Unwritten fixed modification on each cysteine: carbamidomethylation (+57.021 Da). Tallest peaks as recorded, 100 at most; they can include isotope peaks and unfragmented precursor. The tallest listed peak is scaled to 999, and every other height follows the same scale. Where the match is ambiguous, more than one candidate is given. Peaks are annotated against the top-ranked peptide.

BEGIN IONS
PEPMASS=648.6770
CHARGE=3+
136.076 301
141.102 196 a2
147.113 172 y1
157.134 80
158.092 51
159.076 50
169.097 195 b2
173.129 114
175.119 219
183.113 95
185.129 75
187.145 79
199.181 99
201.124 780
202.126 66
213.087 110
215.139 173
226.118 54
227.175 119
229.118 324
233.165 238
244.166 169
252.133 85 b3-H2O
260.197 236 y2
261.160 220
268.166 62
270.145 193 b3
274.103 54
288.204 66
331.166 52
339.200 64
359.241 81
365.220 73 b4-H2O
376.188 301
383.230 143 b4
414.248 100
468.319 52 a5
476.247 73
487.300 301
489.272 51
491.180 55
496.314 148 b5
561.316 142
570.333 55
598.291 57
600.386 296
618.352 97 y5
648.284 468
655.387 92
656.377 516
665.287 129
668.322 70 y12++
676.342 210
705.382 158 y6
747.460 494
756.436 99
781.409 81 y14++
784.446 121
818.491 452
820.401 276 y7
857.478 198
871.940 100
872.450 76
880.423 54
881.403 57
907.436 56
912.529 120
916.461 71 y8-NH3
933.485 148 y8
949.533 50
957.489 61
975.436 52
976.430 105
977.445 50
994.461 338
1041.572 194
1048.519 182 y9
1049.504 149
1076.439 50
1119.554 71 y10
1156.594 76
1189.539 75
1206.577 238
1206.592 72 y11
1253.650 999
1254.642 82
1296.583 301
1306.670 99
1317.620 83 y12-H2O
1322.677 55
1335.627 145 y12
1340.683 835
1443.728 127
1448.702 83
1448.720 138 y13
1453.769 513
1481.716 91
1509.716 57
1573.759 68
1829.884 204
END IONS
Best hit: PATLLLESADIDSKDDLK (99%)
PTMs: none | Theoretical neutral mass: 1943.0099 Da | Cleavages seen: 14 of 17 | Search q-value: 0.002 | Precursor neutral mass: 1943.009 Da | Order not shown by the fragments: P1-A2, K14-D16

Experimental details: Organism of origin: Enterobacter cloacae. Recorded for this sample: strain: ATCC 23355; material: cell lysate; extract: streptavidin enrichment of click-labelled proteins. enzyme=trypsin. Analysis was carried out on Q Exactive Plus. These are deconvoluted peaks, so an ion of higher charge, the precursor included, can appear at its 1+ m/z.